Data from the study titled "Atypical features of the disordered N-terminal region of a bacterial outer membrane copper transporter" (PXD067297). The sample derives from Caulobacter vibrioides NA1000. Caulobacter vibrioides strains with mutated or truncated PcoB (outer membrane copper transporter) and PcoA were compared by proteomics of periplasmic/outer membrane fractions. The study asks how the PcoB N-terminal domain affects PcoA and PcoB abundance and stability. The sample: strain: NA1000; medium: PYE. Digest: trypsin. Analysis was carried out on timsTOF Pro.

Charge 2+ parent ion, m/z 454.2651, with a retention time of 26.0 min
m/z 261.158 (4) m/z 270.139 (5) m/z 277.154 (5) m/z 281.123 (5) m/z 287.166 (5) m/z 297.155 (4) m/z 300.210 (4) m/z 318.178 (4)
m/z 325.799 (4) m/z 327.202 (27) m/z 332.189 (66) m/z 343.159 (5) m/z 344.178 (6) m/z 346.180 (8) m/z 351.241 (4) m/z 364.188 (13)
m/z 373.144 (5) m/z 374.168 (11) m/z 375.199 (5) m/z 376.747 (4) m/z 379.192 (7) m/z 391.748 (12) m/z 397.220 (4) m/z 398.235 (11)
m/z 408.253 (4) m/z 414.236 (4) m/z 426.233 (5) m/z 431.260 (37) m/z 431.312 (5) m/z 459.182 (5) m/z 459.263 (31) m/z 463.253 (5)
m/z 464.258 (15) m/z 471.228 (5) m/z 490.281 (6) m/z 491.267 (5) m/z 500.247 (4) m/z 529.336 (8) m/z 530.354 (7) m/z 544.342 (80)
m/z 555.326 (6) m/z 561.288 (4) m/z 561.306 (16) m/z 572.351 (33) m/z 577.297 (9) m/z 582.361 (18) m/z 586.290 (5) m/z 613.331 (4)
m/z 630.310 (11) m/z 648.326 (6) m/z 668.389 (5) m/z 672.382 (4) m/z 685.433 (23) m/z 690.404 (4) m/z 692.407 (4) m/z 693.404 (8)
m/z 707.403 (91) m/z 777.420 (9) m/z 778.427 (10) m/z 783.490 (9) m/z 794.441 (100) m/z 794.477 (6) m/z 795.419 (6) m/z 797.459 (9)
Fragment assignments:
m/z 277.154: int YL
m/z 327.202: int LVN
m/z 332.189: y3
m/z 346.180: b3-H2O
m/z 364.188: b3
m/z 398.235: int LVNA
m/z 414.236: y4-NH3
m/z 431.260: y4
m/z 459.263: b4-H2O
m/z 463.253: int SYLV
m/z 544.342: y5
m/z 672.382: b6-H2O
m/z 707.403: y6
m/z 777.420: y7-NH3
m/z 794.441: y7
Peptide: LSYLVNAK
Assignment confidence: 0.99
Monoisotopic mass: 906.5175 Da
Mass error: -2.0 ppm
Share of listed intensity explained: 57%
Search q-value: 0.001
Specificity: one end was not made by the enzyme
Order not shown by the fragments: N6-K8